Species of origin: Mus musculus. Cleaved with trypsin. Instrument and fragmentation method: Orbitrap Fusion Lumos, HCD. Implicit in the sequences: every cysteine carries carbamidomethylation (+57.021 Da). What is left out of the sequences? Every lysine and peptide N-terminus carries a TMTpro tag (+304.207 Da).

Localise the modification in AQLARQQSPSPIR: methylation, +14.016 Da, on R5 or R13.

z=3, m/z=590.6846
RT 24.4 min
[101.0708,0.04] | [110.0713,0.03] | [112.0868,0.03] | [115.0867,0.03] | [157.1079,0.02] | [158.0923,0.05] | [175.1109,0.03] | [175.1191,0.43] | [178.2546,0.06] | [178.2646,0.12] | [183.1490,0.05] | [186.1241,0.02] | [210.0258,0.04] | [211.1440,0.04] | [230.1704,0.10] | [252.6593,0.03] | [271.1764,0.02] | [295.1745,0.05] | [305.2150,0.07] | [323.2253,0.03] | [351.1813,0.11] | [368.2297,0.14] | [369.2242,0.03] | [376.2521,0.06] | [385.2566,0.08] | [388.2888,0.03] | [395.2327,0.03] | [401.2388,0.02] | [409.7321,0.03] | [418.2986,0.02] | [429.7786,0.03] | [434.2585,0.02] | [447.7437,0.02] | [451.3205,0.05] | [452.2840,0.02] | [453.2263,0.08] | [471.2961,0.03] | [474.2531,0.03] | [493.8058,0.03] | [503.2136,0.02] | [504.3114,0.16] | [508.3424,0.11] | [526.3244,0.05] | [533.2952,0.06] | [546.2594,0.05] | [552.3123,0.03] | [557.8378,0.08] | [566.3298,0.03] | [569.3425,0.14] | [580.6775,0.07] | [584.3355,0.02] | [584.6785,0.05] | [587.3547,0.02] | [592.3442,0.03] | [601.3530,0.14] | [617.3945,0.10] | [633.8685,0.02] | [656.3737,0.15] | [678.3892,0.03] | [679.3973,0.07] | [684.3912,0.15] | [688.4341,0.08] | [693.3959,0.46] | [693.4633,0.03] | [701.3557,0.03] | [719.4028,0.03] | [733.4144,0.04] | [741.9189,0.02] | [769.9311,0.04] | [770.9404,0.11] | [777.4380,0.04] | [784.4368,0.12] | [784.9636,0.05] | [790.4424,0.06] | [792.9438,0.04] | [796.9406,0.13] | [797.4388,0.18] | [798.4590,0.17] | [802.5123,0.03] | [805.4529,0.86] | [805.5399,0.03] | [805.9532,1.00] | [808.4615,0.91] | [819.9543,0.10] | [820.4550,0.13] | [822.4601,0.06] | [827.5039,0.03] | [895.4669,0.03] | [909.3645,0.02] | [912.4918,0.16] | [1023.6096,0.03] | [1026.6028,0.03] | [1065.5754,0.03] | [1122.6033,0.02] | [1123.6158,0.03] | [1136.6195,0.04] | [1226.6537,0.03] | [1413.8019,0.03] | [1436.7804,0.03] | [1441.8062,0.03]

R5 carries the modification: AQLAR[Methyl]QQSPSPIR. R5 accounts for y1 at 175.1191, b10^2 at 693.3959 and y8 at 912.4918, which R13 cannot do.

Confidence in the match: good, 90%
Ion assignments: 175.1191 -> y1 +R; 385.2566 -> y3 +PI; 569.3425 -> y5 +PS; 656.3737 -> y6 +S; 784.4368 -> y7 +Q; 912.4918 -> y8 +Q; 633.8685 -> y11^2 +LAR[Methyl]; 376.2521 -> b1 +A; 504.3114 -> b2 +Q; 617.3945 -> b3 +L; 688.4341 -> b4 +A; 429.7786 -> b5^2 +R[Methyl]; 493.8058 -> b6^2 +Q; 557.8378 -> b7^2 +Q; 601.3530 -> b8^2 +S; 693.3959 -> b10^2 +PS; 741.9189 -> b11^2 +P; 798.4590 -> b12^2 +I; 157.1079 -> y1-H2O; 158.0923 -> y1-NH3; 271.1764 -> y2-NH3; 368.2297 -> y3-NH3; 552.3123 -> y5-NH3; 895.4669 -> y8-NH3; 447.7437 -> y8-H2O^2; 1065.5754 -> y9-NH3; 533.2952 -> y9-NH3^2; 1136.6195 -> y10-NH3; 592.3442 -> b8-H2O^2; 684.3912 -> b10-H2O^2; 733.4144 -> b11-NH3^2; 584.6785 -> prec-H2O^3; 395.2327 -> int PSPI; 101.0708 -> immonium Q; 112.0868 -> immonium R-NH3; 305.2150 -> whole tag